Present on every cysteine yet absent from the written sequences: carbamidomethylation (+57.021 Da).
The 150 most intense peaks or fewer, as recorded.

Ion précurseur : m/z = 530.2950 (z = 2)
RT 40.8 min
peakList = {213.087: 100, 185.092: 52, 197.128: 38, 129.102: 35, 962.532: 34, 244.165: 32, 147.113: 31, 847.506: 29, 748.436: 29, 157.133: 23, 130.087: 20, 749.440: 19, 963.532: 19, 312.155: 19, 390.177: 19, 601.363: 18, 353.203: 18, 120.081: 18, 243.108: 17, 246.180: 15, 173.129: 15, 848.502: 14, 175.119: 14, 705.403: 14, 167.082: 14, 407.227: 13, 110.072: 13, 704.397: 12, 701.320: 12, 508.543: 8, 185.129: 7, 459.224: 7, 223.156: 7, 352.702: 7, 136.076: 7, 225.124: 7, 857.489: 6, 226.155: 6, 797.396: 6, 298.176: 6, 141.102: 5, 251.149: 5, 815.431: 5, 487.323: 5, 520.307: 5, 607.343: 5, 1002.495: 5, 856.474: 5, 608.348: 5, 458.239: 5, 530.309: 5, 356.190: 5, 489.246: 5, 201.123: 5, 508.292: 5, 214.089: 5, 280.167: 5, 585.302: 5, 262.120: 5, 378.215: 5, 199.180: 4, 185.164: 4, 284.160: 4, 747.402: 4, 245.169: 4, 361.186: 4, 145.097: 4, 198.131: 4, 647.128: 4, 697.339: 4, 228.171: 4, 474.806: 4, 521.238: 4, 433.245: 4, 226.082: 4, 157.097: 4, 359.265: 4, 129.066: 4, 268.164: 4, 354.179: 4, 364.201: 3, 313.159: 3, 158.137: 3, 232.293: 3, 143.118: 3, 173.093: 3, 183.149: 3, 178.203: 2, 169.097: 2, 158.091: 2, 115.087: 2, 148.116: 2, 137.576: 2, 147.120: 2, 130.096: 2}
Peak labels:
mz,ion
147.113,y1
246.180,y2
359.265,y3
487.323,y4
244.165,y4++
601.363,y5
748.436,y6
847.506,y7
962.532,y8
213.087,b2
312.155,b3
459.224,b4
701.320,b6
129.102,y1-H2O
130.087,y1-NH3
228.171,y2-H2O
185.092,a2
284.160,a3
243.108,internal-NQ
262.120,internal-FN
356.190,internal-NQI
361.186,internal-VFN
390.177,internal-FNQ
489.246,internal-VFNQ
120.081,imm. F
148.116,y1 isotope
214.089,b2 isotope
313.159,b3 isotope
749.440,y6 isotope
848.502,y7 isotope
963.532,y8 isotope
Hits:
1. PDVFNQIVK, 99%
Elemental formula: C49H78N12O14
Precursor mass error: -0.6 ppm
Bond coverage: 8 of 8
Protein match: RNA polymerase II-associated protein 3 (RPAP3, Q9H6T3)
Residues: 588-596
Protein's organism: Homo sapiens
Order not fixed by the main ion series: none

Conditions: Material from Homo sapiens was analysed. The method of fragmentation was HCD.